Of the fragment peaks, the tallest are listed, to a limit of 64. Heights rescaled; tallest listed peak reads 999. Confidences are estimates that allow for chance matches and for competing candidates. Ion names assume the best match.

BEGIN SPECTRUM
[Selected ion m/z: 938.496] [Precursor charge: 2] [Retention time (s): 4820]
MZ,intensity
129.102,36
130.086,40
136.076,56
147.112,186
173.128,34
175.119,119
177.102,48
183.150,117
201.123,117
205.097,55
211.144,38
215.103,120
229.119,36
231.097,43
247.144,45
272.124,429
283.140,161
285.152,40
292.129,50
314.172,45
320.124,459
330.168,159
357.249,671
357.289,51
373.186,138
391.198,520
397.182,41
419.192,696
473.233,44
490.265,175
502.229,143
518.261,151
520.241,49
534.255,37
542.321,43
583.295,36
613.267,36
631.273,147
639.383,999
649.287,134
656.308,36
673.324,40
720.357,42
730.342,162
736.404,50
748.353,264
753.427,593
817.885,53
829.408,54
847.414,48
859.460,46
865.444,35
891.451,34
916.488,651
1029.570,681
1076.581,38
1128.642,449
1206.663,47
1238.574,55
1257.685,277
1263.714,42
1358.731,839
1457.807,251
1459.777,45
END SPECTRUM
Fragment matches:
129.102 y1-H2O
130.086 y1-NH3
136.076 imm(Y)
147.112 y1
173.128 internal VT-CO
177.102 internal GF-CO
183.150 internal PI-CO
201.123 internal VT
205.097 internal GF
211.144 internal PI
215.103 b2
229.119 internal EV
231.097 internal TE
247.144 internal FV
272.124 b3
283.140 internal PGQ
320.124 internal DGF
330.168 internal VTE
357.249 y3
391.198 a4
397.182 internal NPGQ
419.192 b4
490.265 a5
518.261 b5
639.383 y6
720.357 a7
730.342 b7-H2O
736.404 y7-NH3
748.353 b7
753.427 y7
829.408 b8-H2O
847.414 b8
916.488 y8
1029.570 y9
1128.642 y10
1257.685 y11
1358.731 y12
1457.807 y13
Assignment: VDGFVTEVLYNPGQPIK (99%)
Matched intensity: 86% | Backbone bonds with an ion: 12 of 16 | Organism: Paracoccus denitrificans | Neutral mass: 1874.977 Da | Residues the ladder does not order: V1-D2, P12-Q14, P15-I16

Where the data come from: Sample origin: Paracoccus denitrificans SD1. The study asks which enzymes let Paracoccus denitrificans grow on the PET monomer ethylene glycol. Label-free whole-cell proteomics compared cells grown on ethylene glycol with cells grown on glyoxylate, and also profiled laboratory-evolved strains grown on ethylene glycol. Sample details: material: cells. Enzyme used for proteolysis: trypsin. Acquired on Orbitrap Exploris 480 with HCD.